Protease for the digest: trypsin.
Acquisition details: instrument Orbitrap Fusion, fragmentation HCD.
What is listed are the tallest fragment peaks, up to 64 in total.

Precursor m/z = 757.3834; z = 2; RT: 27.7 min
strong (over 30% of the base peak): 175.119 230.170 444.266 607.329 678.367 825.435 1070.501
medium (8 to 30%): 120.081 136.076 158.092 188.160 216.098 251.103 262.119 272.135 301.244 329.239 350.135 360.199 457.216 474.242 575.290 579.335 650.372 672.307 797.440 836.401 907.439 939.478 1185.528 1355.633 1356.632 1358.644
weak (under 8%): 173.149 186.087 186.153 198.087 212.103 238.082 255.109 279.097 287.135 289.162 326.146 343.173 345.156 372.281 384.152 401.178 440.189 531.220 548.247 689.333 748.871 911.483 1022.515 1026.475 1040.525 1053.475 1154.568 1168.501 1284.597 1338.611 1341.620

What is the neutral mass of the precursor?
A neutral mass of 1512.752 Da follows from (m/z − 1.00728) × 2.

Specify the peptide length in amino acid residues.
Length: 11 residues.

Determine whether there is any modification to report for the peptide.
Yes. To be listed: a TMT 6/10/11-plex tag on the N-terminus.

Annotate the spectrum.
[(175.119, "y1 +R"), (289.162, "y2 +N"), (360.199, "y3 +A"), (474.242, "y4 +N"), (575.290, "y5 +T"), (689.333, "y6 +N"), (836.401, "y7 +F"), (907.439, "y8 +A"), (1070.501, "y9 +Y"), (1185.528, "y10 +D"), (329.239, "b1 +(tmt)-V"), (444.266, "b2 +D"), (607.329, "b3 +Y"), (678.367, "b4 +A"), (825.435, "b5 +F"), (939.478, "b6 +N"), (1040.525, "b7 +T"), (1154.568, "b8 +N"), (158.092, "y1-17"), (272.135, "y2-17"), (343.173, "y3-17"), (457.216, "y4-17"), (672.307, "y6-17"), (1053.475, "y9-17"), (1168.501, "y10-17"), (1022.515, "b7-18"), (301.244, "a1"), (579.335, "a3"), (650.372, "a4"), (797.440, "a5"), (911.483, "a6"), (748.871, "precursor-17^2+"), (186.087, "int NA"), (198.087, "int NT-18"), (216.098, "int NT"), (251.103, "int DY-28"), (262.119, "int FN"), (279.097, "int DY"), (287.135, "int TNA"), (350.135, "int DYA"), (401.178, "int NTNA"), (120.081, "imm. F"), (136.076, "imm. Y"), (230.170, "intact tag")]

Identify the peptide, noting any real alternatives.
(tmt)-VDYAFNTNANR
Chance of being right: 99%
Runners-up: nothing close

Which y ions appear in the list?
y1, y2, y3, y4, y5, y6, y7, y8, y9 and y10.